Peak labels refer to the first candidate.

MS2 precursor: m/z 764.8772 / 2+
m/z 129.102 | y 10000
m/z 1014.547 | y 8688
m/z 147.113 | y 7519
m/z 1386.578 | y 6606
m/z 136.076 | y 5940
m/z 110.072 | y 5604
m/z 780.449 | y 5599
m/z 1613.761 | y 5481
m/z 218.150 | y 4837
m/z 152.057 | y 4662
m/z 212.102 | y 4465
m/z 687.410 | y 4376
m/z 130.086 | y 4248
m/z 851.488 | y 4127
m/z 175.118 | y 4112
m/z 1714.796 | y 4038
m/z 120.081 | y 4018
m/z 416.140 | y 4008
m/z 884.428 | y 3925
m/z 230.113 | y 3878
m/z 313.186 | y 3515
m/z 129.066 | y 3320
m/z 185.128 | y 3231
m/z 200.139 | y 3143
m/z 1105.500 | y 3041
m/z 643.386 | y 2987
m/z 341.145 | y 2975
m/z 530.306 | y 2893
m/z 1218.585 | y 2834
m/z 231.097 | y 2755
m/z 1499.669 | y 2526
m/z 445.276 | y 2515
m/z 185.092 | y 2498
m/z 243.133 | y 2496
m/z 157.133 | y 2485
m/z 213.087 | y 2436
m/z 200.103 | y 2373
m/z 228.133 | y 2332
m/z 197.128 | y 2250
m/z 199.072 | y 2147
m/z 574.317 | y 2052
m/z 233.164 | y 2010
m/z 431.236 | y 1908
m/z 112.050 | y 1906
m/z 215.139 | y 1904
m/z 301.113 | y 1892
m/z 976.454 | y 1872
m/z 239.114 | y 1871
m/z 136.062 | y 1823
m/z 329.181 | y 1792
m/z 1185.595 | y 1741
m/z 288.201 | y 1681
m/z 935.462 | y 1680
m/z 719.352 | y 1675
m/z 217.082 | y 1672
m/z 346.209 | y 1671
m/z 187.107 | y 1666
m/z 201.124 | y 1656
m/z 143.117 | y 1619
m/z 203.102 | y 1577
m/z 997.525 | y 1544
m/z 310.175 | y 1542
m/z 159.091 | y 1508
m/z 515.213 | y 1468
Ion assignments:
175.118	y1
431.236	y3
530.306	y4
643.386	y5
780.449	y6
851.488	y7
1014.547	y8
301.113	b3
416.140	b4
515.213	b5
997.525	y8-NH3
110.072	immonium H
136.076	immonium Y
Sequences that fit:
  DGQDVYAHLVQQR - confident
Modifications: none | Elemental formula: C65H101N21O22 | Mass error: -2.1 ppm | Bond coverage: 9 of 12 | Order not shown by the fragments: D1-Q3

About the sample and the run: The specimen is from Mus musculus. Sample conditions: strain: NOD; material: pancreatic islets. Proteins were subjected to digestion with trypsin. Recorded on timsTOF. Fragment m/z values are singly charged equivalents where a charge could be assigned, and as recorded otherwise.